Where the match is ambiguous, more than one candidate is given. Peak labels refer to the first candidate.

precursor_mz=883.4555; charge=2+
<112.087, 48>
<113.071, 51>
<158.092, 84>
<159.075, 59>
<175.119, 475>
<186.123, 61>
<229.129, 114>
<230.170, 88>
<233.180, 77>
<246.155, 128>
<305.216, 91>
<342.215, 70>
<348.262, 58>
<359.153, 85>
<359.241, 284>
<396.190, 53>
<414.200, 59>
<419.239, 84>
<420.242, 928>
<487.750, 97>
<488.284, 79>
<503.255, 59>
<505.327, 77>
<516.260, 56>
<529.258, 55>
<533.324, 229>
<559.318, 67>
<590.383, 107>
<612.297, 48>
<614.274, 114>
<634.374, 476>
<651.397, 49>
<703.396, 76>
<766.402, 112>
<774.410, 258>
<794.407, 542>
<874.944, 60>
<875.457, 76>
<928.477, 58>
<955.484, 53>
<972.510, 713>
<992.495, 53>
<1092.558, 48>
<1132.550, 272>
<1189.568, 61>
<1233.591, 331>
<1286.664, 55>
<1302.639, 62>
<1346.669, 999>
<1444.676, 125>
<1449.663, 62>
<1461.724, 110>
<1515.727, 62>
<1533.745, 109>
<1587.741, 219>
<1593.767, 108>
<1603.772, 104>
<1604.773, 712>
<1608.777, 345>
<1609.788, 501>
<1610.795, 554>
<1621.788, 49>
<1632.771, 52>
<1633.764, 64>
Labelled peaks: 112.087 (imm. R-NH3) | 158.092 (y1-NH3) | 159.075 (internal TG) | 175.119 (y1) | 229.129 (y2-NH3) | 246.155 (y2) | 305.216 (whole tag) | 342.215 (y3-NH3) | 359.153 (internal ASAE) | 359.241 (y3) | 414.200 (internal PTGAS) | 420.242 (b1) | 488.284 (y4) | 505.327 (a2) | 533.324 (b2) | 559.318 (y5) | 634.374 (b3) | 774.410 (y8) | 794.407 (b4) | 874.944 (precursor-NH3^2+) | 875.457 (y9) | 955.484 (y10-NH3) | 972.510 (y10) | 992.495 (b6) | 1132.550 (y11) | 1189.568 (b9-H2O) | 1233.591 (y12) | 1346.669 (y13)
Possible peptides:
* [TMTpro]-DLTC[Carbamidomethyl]PTGASAELAR	confident, 99%
Modified residues: a TMTpro tag on the N-terminus and carbamidomethylation on C4 | Formula: C67[13C]7H125N19[15N]2O26S | Calculated monoisotopic mass: 1764.9001 Da | Precursor mass error: -2.1 ppm | Explained intensity: 59% | From protein: Carnosine synthase 1 (CARNS1, A5YM72) | Observed mass: 1764.896 Da

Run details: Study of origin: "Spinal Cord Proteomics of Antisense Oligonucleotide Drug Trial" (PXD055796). The material is from Homo sapiens. Experimental condition: run type: fraction series; material: spinal cord tissue; extract: high-pH reversed-phase peptide fraction; fraction: 57. The proteins were cleaved with trypsin. How were the spectra acquired? On Orbitrap Astral, using HCD.